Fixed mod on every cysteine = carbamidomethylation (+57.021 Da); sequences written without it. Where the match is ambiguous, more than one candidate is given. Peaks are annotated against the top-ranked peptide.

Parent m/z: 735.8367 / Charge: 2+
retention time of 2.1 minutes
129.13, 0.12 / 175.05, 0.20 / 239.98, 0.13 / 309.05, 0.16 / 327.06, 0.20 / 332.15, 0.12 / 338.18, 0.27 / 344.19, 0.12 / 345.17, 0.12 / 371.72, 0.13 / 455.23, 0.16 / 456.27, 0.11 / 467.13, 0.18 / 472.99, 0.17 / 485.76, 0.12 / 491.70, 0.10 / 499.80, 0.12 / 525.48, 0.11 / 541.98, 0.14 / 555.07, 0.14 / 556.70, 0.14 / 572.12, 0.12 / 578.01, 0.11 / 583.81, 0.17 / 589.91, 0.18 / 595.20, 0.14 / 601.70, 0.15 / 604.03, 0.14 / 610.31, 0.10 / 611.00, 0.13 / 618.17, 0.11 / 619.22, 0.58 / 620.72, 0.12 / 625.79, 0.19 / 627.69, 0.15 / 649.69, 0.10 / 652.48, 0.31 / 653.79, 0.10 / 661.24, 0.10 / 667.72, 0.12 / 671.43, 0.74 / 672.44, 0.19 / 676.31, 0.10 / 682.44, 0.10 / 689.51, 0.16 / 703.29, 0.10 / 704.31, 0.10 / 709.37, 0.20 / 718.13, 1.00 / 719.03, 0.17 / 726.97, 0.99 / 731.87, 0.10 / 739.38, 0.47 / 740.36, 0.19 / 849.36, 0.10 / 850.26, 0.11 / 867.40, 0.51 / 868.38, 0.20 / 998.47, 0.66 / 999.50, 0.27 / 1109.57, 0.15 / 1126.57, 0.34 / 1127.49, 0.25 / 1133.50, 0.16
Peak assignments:
175.05 y1 +R
338.18 y2 +Y
467.13 y3 +E
595.20 y4 +K
652.48 y5 +G
739.38 y6 +S
867.40 y7 +Q
998.47 y8 +M
499.80 y8++
1126.57 y9 +Q
671.43 y11++ +SQ
345.17 b3 +ESQ
1133.50 b10
327.06 b3-H2O
455.23 b4-H2O
704.31 a6
726.97 precursor-H2O++
740.36 y6 M+1
868.38 y7 M+1
999.50 y8 M+1
1127.49 y9 M+1
Best match: ESQQMQSGKEYR
Posterior probability: 99%
Elemental formula: C59H95N19O23S
Theoretical neutral mass: 1469.6569 Da
Precursor error: +1.3 ppm
Backbone bonds with an ion: 10 of 11
Protein match: Nebulin (NEB, P20929)
Protein's organism: Homo sapiens

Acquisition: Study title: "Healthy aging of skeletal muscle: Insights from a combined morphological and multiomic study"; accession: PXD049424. Species sampled: Homo sapiens. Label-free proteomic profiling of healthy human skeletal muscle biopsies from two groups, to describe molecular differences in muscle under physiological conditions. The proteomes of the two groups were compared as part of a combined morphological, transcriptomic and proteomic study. Conditions of this sample: material: skeletal muscle biopsy; clinical group: healthy (no neuromuscular disorder); extract: whole tissue protein lysate, tryptic digest. Cleaved with trypsin. Run on Orbitrap Fusion Lumos, fragmented with HCD. Fragment m/z values are accurate only to about 0.5.